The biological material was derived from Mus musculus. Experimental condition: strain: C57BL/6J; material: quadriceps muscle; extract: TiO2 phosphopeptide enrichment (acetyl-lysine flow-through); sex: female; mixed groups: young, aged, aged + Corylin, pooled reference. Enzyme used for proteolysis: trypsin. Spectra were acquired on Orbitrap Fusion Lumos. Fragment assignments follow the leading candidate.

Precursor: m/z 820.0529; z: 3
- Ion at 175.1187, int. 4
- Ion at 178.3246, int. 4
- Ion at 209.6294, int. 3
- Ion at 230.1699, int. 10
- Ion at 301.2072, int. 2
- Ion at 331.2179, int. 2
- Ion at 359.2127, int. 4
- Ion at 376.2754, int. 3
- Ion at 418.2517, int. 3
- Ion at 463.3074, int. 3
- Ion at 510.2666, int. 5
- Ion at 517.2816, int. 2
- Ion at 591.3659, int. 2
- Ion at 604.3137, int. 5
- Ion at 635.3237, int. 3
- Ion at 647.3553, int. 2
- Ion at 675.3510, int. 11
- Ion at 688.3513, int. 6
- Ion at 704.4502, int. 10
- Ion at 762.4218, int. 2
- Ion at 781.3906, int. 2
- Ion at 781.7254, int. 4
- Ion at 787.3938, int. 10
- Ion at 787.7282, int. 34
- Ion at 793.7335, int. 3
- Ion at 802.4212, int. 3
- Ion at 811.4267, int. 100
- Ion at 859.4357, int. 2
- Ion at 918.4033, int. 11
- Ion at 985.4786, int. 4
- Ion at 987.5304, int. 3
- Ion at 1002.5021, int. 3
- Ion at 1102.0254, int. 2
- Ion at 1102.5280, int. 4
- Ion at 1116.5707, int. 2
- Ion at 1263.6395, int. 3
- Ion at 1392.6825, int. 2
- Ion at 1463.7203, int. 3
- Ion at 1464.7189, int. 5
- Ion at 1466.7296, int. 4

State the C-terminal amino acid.
Arginine (R)

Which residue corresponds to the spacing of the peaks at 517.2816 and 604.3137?
That is a gap of 87.0321, so it matches serine (S) (residue mass 87.0320).

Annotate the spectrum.
b(5) (675.3510); parent-H3PO4(3+) (787.3938); intact tag (230.1699); y(12)(2+) (688.3513); b(4) (604.3137); y(8)(2+) (510.2666); b(9)-H3PO4 (985.4786); y(1) (175.1187); y(8)-NH3 (1002.5021); y(3) (418.2517); y(3)(2+) (209.6294); b(7) (859.4357); a(5) (647.3553); b(3) (517.2816); b(1) (301.2072); y(2) (331.2179)

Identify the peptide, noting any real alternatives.
[TMT6plex]-ASESAPSGS[Phospho]PSATPLEFDSRR
P(correct): 0.95

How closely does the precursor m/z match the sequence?
Theory gives m/z 820.0531; the error is then -0.3 ppm.

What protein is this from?
Isoform 2 of Eukaryotic translation initiation factor 4 gamma 3 (Eif4g3, Q80XI3-2), residues 1080 to 1100 (shared; other genes: 2).

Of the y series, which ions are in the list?
y1, y2, y3, y8 and y12.